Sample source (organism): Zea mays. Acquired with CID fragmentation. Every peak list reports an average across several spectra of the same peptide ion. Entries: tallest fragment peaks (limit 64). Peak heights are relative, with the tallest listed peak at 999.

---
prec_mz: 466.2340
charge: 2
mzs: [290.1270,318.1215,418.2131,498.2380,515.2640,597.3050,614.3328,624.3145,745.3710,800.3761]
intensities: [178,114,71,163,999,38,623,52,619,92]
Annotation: y(3) +GWR 418.2131, y(4) +P 515.2640, y(5) +V 614.3328, y(6) +M 745.3710, b(2) +WM 318.1215, y(4)-NH3 498.2380, y(5)-NH3 597.3050, a(2) 290.1270
Interpretation: WMVPGWR [99%]
Modifications: none
Chemical formula: C45H62N12O8S
Intensity explained: 95%
Backbone bonds with an ion: 4 of 6